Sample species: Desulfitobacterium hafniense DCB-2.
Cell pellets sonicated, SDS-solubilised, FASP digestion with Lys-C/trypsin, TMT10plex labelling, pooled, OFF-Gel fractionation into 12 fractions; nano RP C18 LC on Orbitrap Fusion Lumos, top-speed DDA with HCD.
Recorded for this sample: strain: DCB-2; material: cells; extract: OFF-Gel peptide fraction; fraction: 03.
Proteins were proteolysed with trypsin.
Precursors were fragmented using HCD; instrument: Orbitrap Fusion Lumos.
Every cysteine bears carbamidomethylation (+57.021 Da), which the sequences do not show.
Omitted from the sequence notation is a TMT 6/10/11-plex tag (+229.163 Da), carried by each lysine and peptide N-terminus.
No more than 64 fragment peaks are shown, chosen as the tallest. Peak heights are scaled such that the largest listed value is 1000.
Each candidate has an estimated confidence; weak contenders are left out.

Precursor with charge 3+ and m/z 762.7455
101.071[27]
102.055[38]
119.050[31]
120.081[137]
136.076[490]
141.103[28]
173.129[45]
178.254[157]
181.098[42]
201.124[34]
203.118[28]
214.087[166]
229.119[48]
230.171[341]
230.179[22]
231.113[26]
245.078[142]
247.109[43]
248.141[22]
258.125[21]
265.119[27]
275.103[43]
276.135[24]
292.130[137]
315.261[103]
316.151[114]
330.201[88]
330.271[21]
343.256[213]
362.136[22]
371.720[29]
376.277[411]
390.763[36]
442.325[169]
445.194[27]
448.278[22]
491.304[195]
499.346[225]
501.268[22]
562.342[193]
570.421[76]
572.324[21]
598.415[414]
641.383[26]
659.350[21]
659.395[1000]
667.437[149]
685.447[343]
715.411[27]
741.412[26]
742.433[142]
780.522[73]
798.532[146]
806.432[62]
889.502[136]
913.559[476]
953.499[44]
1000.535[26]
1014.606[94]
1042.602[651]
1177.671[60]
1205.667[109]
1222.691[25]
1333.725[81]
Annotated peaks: 376.277 -> y1, 491.304 -> y2, 562.342 -> y3, 659.395 -> y4, 330.201 -> y4++, 806.432 -> y5, 953.499 -> y6, 343.256 -> b1, 442.325 -> b2, 499.346 -> b3, 598.415 -> b4, 685.447 -> b5, 798.532 -> b6, 913.559 -> b7, 1042.602 -> b8, 1205.667 -> b9, 1333.725 -> b10, 641.383 -> y4-H2O, 742.433 -> y5-CH4SO, 889.502 -> y6-CH4SO, 667.437 -> b5-H2O, 780.522 -> b6-H2O, 315.261 -> a1, 570.421 -> a4, 1014.606 -> a8, 1177.671 -> a9, 741.412 -> p-CH4SO+++, 173.129 -> SL-CO internal, 201.124 -> SL internal, 229.119 -> LD internal, 245.078 -> DE internal, 248.141 -> QF-CO internal, 276.135 -> QF internal, 292.130 -> YQ internal, 316.151 -> SLD internal, 445.194 -> SLDE internal, 101.071 -> Q immonium, 102.055 -> E immonium, 120.081 -> F immonium, 136.076 -> Y immonium, 230.171 -> tag ion
Best candidate: IVGVSLDEYQFM[Oxidation]PADK, probability 0.99
Molecular formula: C98[13C]8H166N20[15N]2O31S | Mass error: +5.6 ppm | Share of listed intensity explained: 89% | Backbone bonds with an ion: 15 of 15 | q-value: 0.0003 | Protein: Uncharacterized protein (Dhaf_3720, B8FRH6) | Residues: 63-78 | Taxon: Desulfitobacterium hafniense | Precursor neutral mass: 2285.215 Da